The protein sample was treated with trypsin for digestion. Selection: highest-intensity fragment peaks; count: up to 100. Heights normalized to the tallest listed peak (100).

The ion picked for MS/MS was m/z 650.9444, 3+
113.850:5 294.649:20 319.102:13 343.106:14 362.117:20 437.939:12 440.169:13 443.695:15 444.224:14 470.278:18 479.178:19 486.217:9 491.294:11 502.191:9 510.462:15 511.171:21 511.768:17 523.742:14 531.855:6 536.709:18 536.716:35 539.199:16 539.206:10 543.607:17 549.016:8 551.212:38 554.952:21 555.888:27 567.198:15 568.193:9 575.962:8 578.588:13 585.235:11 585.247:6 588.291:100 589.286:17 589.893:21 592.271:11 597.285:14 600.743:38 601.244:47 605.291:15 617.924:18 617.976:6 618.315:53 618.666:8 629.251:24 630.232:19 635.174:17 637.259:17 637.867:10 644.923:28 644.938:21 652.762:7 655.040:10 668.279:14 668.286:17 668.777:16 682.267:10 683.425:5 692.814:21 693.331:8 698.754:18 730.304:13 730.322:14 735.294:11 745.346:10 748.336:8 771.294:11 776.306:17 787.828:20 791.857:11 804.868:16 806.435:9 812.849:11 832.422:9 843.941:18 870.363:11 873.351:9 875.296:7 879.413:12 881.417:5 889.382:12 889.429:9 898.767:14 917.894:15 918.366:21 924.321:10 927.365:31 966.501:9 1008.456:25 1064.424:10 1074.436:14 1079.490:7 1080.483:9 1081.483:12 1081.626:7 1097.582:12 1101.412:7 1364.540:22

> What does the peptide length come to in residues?
Number of residues: 17.

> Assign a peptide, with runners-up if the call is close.
VY[Phospho]SHPAHAEQYPGGMAR (99%)

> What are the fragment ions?
294.649 = y6++, 343.106 = b2, 536.716 = b9++, 539.199 = a4, 567.198 = b4, 588.291 = y6, 600.743 = b10++, 601.244 = b10++ isotope, 617.924 = y16+++, 644.938 = prec-H2O+++, 682.267 = b11++, 692.814 = y13++, 735.294 = b6, 787.828 = b14++, 804.868 = y15++, 879.413 = y8, 1008.456 = y9, 1079.490 = y10